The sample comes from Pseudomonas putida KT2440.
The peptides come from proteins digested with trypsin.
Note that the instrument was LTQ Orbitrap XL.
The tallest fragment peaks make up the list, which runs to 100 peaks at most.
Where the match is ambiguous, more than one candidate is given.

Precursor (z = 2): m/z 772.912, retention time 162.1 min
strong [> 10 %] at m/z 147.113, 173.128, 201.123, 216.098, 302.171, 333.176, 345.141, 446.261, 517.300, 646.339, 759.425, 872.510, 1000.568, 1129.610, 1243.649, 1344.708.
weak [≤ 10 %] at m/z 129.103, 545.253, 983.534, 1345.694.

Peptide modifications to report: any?
Yes, it bears deamidation on Q13.

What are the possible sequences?
SLTNEQIIEAIGQ[+0.9840]K [secure]

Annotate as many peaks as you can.
173.128 [a2]; 759.425 [y7]; 333.176 [y3]; 872.510 [y8]; 201.123 [b2]; 1000.568 [y9]; 646.339 [y6]; 517.300 [y5]; 1129.610 [y10]; 216.098 [TN internal]; 1243.649 [y11]; 345.141 [TNE internal]; 1344.708 [y12]; 446.261 [y4]; 302.171 [b3]; 147.113 [y1]; 545.253 [b5]; 983.534 [y9-NH3]; 129.103 [y1-H2O]

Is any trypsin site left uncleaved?
No site was missed.